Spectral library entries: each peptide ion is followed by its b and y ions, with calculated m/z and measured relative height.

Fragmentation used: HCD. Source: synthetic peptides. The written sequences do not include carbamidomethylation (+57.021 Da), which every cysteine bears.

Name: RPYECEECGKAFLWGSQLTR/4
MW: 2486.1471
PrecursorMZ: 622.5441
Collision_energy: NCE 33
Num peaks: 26
175.119 13 y1
254.161 10 b2
276.167 18 y2
302.674 5 y5(2+)
389.251 36 y3
417.224 7 b3
418.174 5 b6(2+)
424.225 6 y7(2+)
482.695 4 b7(2+)
517.309 33 y4
546.267 18 b4
604.341 32 y5
655.269 12 b10(2+)
661.363 100 y6
690.787 23 b11(2+)
706.298 12 b5
762.393 9 y13(2+)
764.321 28 b12(2+)
820.863 20 b13(2+)
835.340 12 b6
847.442 36 y7
942.414 5 b15(2+)
960.526 5 y8
964.383 16 b7
1124.414 10 b8
1181.435 10 b9

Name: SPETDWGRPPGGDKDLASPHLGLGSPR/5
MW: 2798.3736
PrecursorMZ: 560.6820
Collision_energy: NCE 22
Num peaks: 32
185.092 66 b2
265.158 4 y5(2+)
314.135 33 b3
350.211 31 y7(2+)
359.204 2 y3
402.231 3 y12(3+)
415.182 11 b4
416.225 32 y4
418.741 4 y8(2+)
440.574 4 y13(3+)
465.209 13 b8(2+)
467.267 13 y9(2+)
483.272 14 y14(3+)
494.232 4 b14(3+)
510.783 17 y10(2+)
529.309 13 y5
530.209 36 b5
546.301 50 y11(2+)
570.269 23 b16(3+)
586.331 100 y6
591.980 6 y18(3+)
593.948 4 b17(3+)
602.844 21 y12(2+)
622.959 4 b18(3+)
624.331 20 y19(3+)
660.357 26 y13(2+)
676.797 12 b13(2+)
699.415 22 y7
700.996 32 b20(3+)
740.844 12 b14(2+)
757.398 6 y22(3+)
798.358 4 b15(2+)

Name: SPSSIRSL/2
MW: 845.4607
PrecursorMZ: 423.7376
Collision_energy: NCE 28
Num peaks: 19
132.102 1 y1
185.092 32 b2
219.134 1 y2
244.663 1 y4(2+)
272.124 4 b3
288.179 1 y5(2+)
314.674 2 b6(2+)
331.695 2 y6(2+)
358.190 2 b7(2+)
359.156 1 b4
375.235 7 y3
380.222 86 y7(2+)
472.240 1 b5
488.319 14 y4
575.351 32 y5
628.341 1 b6
662.383 100 y6
715.373 1 b7
759.436 6 y7

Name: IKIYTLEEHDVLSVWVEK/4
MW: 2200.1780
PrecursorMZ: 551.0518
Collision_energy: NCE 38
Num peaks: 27
147.113 46 y1
188.116 1 y3(2+)
242.186 57 b2
276.155 69 y2
281.155 7 y4(2+)
330.689 1 y5(2+)
355.270 32 b3
375.224 75 y3
518.334 4 b4
528.275 1 y13(3+)
561.303 100 y4
564.308 3 b9(2+)
606.325 5 y10(2+)
619.381 6 b5
621.822 61 b10(2+)
660.372 16 y5
671.356 16 b11(2+)
727.898 1 b12(2+)
747.404 24 y6
771.414 1 b13(2+)
860.488 4 y7
861.508 5 b7
990.551 3 b8
1074.583 4 y9
1211.642 1 y10
1242.636 3 b10
1341.705 3 b11

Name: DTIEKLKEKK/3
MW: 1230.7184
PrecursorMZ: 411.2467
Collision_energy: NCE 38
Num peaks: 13
147.113 84 y1
217.082 41 b2
266.676 3 y4(2+)
275.208 75 y2
387.266 19 y6(2+)
404.250 54 y3
451.787 28 y7(2+)
508.329 25 y8(2+)
532.345 74 y4
558.853 5 y9(2+)
645.429 100 y5
773.524 56 y6
902.567 41 y7

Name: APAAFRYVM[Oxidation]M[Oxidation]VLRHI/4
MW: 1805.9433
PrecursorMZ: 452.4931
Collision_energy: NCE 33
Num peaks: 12
132.102 40 y1
169.097 77 b2
240.134 16 b3
269.161 21 y2
425.262 38 y3
523.279 25 y12(3+)
538.346 100 y4
546.958 66 y13(3+)
637.414 39 y5
748.897 30 y11(2+)
784.415 52 y12(2+)
819.934 45 y13(2+)

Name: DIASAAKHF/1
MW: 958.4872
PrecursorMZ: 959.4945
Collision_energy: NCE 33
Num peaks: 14
166.086 2 y1
229.118 27 b2
300.155 29 b3
303.145 100 y2
387.187 16 b4
431.240 25 y3
458.225 20 b5
502.277 16 y4
529.262 23 b6
573.314 7 y5
657.357 4 b7
660.346 10 y6
731.383 8 y7
794.416 7 b8

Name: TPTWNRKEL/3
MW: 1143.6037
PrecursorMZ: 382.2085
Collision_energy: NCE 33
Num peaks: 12
132.102 48 y1
199.108 31 b2
261.145 7 y2
389.239 10 y3
423.235 35 y6(2+)
442.741 8 b7(2+)
473.759 71 y7(2+)
522.285 22 y8(2+)
545.341 7 y4
659.383 100 y5
845.463 99 y6
946.510 78 y7

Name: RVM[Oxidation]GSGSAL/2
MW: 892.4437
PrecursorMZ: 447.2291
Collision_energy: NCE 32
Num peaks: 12
132.102 98 y1
203.139 31 y2
230.620 1 b4(2+)
256.177 3 b2
274.136 5 b5(2+)
346.163 5 b7(2+)
403.212 11 b3
460.234 7 b4
547.266 12 b5
604.287 27 b6
691.319 82 b7
762.356 100 b8

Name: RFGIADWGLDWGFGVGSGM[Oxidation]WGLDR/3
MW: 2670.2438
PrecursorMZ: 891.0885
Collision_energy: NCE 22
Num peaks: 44
175.119 5 y1
290.146 13 y2
403.230 5 y3
460.251 20 y4
469.213 2 y8(2+)
474.282 4 b4
497.724 11 y9(2+)
545.319 5 b5
547.258 13 y10(2+)
566.283 5 b10(2+)
575.769 23 y11(2+)
646.331 16 y5
649.303 11 y12(2+)
659.322 10 b11(2+)
660.346 13 b6
677.814 13 y13(2+)
687.833 19 b12(2+)
761.367 13 b13(2+)
770.854 10 y14(2+)
789.878 36 b14(2+)
793.366 3 y6
828.367 3 y15(2+)
839.412 30 b15(2+)
846.426 10 b7
850.388 24 y7
867.923 9 b16(2+)
903.447 9 b8
911.439 5 b17(2+)
913.420 2 y17(2+)
937.420 21 y8
939.950 2 b18(2+)
994.441 100 y9
1013.467 3 b19(2+)
1016.531 10 b9
1093.510 12 y10
1131.558 19 b10
1150.531 29 y11
1297.599 5 y12
1317.637 8 b11
1354.621 9 y13
1374.659 10 b12
1521.727 6 b13
1578.749 4 b14
1677.817 2 b15

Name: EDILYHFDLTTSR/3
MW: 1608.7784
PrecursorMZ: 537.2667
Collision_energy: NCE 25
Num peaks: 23
175.119 2 y1
182.103 1 y3(2+)
232.627 4 y4(2+)
245.077 10 b2
262.151 5 y2
289.169 1 y5(2+)
358.161 3 b3
363.199 17 y3
420.217 1 y7(2+)
464.246 24 y4
471.245 1 b4
488.746 46 y8(2+)
570.278 100 y9(2+)
577.330 9 y5
626.820 98 y10(2+)
634.308 2 b5
683.362 30 y11(2+)
692.357 10 y6
740.875 11 y12(2+)
839.426 23 y7
976.485 3 y8
1033.463 1 b8
1139.548 1 y9

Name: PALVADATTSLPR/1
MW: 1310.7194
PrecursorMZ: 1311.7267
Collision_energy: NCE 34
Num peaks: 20
169.097 6 b2
175.119 3 y1
272.172 18 y2
282.181 15 b3
381.250 10 b4
385.256 6 y3
452.287 4 b5
472.288 7 y4
567.314 13 b6
573.336 3 y5
638.351 7 b7
674.383 3 y6
739.398 6 b8
745.420 100 y7
840.446 2 b9
860.447 7 y8
927.478 2 b10
1030.553 2 y10
1143.637 2 y11
1214.674 2 y12

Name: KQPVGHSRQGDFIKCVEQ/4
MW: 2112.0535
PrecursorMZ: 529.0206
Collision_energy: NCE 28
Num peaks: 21
147.076 100 y1
257.161 6 b2
276.119 4 y2
324.185 3 b6(2+)
397.539 16 b11(3+)
446.562 4 b12(3+)
462.236 1 y7(2+)
484.257 4 b13(3+)
510.303 2 b5
535.260 2 y13(3+)
580.298 6 b15(3+)
595.805 10 b11(2+)
613.321 23 b16(3+)
619.641 20 y16(3+)
656.335 73 b17(3+)
663.313 13 y5
669.339 26 b12(2+)
725.881 15 b13(2+)
733.856 6 y12(2+)
776.397 3 y6
789.929 6 b14(2+)

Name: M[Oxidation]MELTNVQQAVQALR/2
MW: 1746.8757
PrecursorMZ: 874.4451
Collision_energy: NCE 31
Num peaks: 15
175.119 46 y1
279.083 77 b2
288.203 23 y2
359.240 34 y3
408.126 100 b3
487.299 51 y4
521.210 30 b4
586.367 28 y5
657.404 38 y6
785.463 38 y7
913.521 92 y8
1012.590 30 y9
1126.633 34 y10
1227.680 74 y11
1340.765 11 y12